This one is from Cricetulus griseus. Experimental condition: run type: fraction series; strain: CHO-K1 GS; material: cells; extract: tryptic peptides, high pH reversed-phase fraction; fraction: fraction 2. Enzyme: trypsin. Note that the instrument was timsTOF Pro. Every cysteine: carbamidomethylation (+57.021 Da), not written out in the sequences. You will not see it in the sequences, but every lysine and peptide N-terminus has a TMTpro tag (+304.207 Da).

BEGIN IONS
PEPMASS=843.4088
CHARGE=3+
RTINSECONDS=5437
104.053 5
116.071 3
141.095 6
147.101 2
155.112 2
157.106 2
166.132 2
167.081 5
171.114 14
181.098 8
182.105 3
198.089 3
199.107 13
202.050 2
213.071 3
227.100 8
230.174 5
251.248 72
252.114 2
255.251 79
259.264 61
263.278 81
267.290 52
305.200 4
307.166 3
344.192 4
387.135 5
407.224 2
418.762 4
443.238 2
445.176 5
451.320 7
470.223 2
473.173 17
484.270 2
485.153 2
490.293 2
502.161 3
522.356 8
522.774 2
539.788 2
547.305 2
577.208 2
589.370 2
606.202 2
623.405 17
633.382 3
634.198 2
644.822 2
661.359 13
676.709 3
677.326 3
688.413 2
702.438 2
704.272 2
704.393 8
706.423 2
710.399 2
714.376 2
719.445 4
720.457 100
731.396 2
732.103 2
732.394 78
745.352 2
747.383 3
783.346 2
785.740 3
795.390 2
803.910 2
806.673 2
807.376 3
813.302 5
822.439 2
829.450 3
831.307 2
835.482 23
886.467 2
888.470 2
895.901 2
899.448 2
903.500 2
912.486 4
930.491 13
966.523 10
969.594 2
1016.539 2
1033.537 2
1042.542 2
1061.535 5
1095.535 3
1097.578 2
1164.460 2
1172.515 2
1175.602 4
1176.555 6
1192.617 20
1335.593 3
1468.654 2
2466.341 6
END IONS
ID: QGGNAPTMDCPEMDPTAK
Certainty: very strong
Close rivals: -
Mods: only the fixed ones
Calculated mass: 2527.2002 Da
Intensity explained: 36%
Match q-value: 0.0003
Measured neutral mass: 2527.205 Da
Fragment assignments:
- imm. M, 104.053
- int CPE, 387.135
- int PTMD, 445.176
- y1, 451.320
- b2, 490.293
- int DCPE, 502.161
- y2, 522.356
- y3, 623.405
- b4, 661.359
- y4, 720.457
- b5, 732.394
- b6, 829.450
- y5, 835.482
- b7-18, 912.486
- b7, 930.491
- y6, 966.523
- a8, 1033.537
- b8, 1061.535
- y8-17, 1175.602
- b9, 1176.555
- y8, 1192.617